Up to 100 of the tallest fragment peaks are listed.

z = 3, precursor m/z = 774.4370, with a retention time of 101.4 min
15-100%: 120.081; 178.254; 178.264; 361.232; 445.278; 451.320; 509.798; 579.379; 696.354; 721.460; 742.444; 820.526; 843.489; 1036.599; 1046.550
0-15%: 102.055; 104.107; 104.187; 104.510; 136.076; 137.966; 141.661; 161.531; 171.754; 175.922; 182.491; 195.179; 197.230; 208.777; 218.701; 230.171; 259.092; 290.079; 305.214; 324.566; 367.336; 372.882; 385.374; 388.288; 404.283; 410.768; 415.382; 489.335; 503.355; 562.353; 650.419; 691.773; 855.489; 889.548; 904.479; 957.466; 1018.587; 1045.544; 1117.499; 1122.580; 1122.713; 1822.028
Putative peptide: (+304.21)-VVFAVSELEEATYQK(+304.21) - confident
Formula: C94[13C]14H171N19[15N]4O32
Mass error: +3.4 ppm
Taxon: Mus musculus
Neutral mass: 2320.289 Da
Labelled peaks:
m/z 451.32: y1
m/z 721.46: b4
m/z 820.53: b5
m/z 579.38: y2
m/z 843.49: y4
m/z 120.08: imm F
m/z 742.44: y3
m/z 1036.60: b7
m/z 562.35: y2-NH3
m/z 650.42: b3
m/z 1018.59: b7-H2O
m/z 503.36: b2
m/z 404.28: b1
m/z 889.55: b6-H2O
m/z 305.21: tag ion
m/z 102.06: imm E
m/z 136.08: imm Y

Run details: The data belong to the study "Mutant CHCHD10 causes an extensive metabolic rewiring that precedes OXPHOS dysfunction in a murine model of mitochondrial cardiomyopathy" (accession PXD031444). The analysed material came from Mus musculus. Sample conditions: material: heart. enzyme=trypsin. Spectra from Orbitrap Fusion Lumos, fragmentation method HCD.